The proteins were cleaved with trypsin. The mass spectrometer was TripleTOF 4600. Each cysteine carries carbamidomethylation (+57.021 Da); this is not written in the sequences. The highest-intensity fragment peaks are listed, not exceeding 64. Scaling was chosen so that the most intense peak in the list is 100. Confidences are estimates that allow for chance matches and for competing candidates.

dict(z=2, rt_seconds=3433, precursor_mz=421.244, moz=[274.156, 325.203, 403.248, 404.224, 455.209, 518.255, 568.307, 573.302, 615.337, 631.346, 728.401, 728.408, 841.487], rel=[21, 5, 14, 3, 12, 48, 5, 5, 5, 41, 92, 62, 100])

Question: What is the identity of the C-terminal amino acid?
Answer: R, arginine.

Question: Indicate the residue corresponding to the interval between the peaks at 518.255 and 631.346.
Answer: The gap amounts to 113.091; the matching residue is leucine or isoleucine (L/I) at residue mass 113.084.

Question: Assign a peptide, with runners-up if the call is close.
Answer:
- IPLDEVR (98%)

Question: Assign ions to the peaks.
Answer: y4 at 518.255, b5 at 568.307, y5 at 631.346, y6 at 728.401

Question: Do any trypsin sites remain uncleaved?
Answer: Zero missed sites.

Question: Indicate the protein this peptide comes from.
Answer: Large ribosomal subunit protein mL38 (XELAEV_18044078mg, A0A974BXV8), residues 145 to 151 (other genes whose proteins hold it: 1).